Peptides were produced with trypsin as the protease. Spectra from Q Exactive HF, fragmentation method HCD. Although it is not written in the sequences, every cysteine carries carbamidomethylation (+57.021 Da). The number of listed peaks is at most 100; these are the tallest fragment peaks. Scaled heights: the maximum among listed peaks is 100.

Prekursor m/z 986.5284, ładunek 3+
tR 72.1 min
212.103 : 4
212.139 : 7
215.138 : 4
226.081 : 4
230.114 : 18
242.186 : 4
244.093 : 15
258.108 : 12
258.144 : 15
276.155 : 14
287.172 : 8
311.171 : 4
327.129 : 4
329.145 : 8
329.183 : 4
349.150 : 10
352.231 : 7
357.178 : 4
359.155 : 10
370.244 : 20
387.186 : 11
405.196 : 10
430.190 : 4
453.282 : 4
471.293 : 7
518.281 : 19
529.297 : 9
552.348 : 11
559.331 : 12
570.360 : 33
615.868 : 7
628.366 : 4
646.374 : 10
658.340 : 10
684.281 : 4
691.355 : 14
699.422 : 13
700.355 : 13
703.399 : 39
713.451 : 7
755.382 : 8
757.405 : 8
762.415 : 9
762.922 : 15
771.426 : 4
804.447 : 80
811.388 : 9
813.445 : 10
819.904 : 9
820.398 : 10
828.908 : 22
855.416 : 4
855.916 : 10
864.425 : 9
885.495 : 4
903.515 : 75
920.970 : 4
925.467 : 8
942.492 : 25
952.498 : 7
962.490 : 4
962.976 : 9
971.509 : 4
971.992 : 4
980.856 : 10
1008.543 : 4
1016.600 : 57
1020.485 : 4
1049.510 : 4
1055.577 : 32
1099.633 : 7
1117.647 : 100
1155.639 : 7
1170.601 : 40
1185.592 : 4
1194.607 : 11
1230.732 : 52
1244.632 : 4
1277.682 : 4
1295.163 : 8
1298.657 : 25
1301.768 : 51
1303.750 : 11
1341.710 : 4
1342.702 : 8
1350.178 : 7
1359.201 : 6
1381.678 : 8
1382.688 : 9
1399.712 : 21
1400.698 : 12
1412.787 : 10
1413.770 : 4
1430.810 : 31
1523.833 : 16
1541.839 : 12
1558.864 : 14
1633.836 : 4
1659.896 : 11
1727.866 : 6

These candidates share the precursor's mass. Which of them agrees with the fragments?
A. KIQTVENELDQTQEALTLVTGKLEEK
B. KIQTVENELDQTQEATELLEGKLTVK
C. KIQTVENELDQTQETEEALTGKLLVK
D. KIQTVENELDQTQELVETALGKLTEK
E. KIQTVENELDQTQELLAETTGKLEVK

A, i.e. KIQTVENELDQTQEALTLVTGKLEEK. Tally of matched b and y ions: 33 for A, 23 for B, 18 for C, 20 for D and 18 for E.

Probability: 99%
Interpreted peaks: [(1117.647, "y10"), (804.447, "y7"), (903.515, "y8"), (1016.600, "y9"), (1230.732, "y11"), (1301.768, "y12"), (1170.601, "b10"), (703.399, "y6"), (570.360, "b5"), (1055.577, "b9"), (1430.810, "y13"), (1298.657, "b11"), (942.492, "b8"), (828.908, "b14^2+"), (1399.712, "b12"), (370.244, "b3"), (518.281, "y4"), (230.114, "int(QT)"), (258.144, "y2-H2O"), (244.093, "int(EN)"), (691.355, "b12-H2O^2+"), (1558.864, "y14"), (276.155, "y2"), (700.355, "b12^2+"), (559.331, "y10^2+"), (258.108, "int(QE)"), (1541.839, "y14-NH3"), (1194.607, "y21^2+"), (552.348, "b5-H2O"), (387.186, "y3-H2O"), (820.398, "b14-NH3^2+"), (646.374, "y5"), (855.916, "b15-NH3^2+"), (980.856, "prec-NH3^3+"), (813.445, "b7"), (359.155, "int(TQE)"), (405.196, "y3"), (1412.787, "y13-H2O"), (864.425, "b15^2+"), (1382.688, "b12-NH3"), (962.976, "b17-NH3^2+"), (819.904, "b14-H2O^2+"), (329.145, "int(QEA)"), (755.382, "b13-H2O^2+"), (287.172, "int(TGK)"), (925.467, "b8-NH3"), (1350.178, "y24-NH3^2+"), (471.293, "b4"), (1099.633, "y10-H2O"), (352.231, "b3-H2O"), (615.868, "y11^2+"), (1727.866, "b15"), (215.138, "int(LT)"), (1008.543, "y18^2+"), (628.366, "y5-H2O"), (855.416, "b15-H2O^2+"), (357.178, "int(NEL)"), (212.103, "int(QT-H2O)"), (1413.770, "y13-NH3"), (226.081, "int(EN-H2O)"), (1341.710, "b24^2+"), (962.490, "b17-H2O^2+"), (1185.592, "y21-H2O^2+"), (453.282, "b4-H2O"), (920.970, "b16^2+"), (430.190, "int(TQEA)"), (242.186, "b2"), (311.171, "int(QTV-H2O)"), (885.495, "y8-H2O"), (771.426, "y14-NH3^2+"), (329.183, "int(QTV)")]